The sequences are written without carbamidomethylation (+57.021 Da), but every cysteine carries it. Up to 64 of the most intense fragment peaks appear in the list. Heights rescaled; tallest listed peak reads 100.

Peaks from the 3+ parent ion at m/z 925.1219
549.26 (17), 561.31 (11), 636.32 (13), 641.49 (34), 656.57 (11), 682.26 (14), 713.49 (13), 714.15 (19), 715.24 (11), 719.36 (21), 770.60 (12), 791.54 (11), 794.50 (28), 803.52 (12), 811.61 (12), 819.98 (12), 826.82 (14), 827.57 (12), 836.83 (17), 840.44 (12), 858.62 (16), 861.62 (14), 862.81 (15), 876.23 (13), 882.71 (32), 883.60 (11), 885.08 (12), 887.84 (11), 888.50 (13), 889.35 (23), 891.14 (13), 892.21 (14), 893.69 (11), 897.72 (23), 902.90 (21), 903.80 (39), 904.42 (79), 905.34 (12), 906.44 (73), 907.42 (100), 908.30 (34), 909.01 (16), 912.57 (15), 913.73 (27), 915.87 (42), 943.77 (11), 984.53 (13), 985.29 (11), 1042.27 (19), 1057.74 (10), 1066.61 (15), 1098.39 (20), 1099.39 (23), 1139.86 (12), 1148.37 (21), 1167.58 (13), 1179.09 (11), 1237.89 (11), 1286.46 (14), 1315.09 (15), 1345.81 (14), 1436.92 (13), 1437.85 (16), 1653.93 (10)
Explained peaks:
y5 641.49
y6 770.60
y16++ 984.53
y17++ 1042.27
y18++ 1098.39
y19++ 1148.37
y20+++ 803.52
y21++ 1286.46
a8 907.42
y13++ or b14++ 826.82
Putative peptide: TTYLVLDEADRM(ox)LDM(ox)GFEPQIRK - high, 90%
Modifications: oxidation on M12 and oxidation on M15; Chemical formula: C120H193N31O40S2; Explained intensity: 21%; Bond coverage: 8 of 22; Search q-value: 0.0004; Taxon: Homo sapiens; Observed mass: 2772.344 Da; Order not fixed by the main ion series: E8-F17, P19-K23

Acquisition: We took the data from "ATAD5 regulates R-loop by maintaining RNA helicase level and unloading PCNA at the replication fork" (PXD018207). Organism: Homo sapiens. Sample conditions: strain: HEK293T; material: nuclear extract; treatment: bait Strep-tagII-ATAD5; extract: Strep-Tactin pull-down. Enzyme used for proteolysis: trypsin. Fragmentation by CID; spectra measured on Orbitrap Fusion Lumos. Low-resolution MS/MS; allow 0.5 m/z on fragment masses.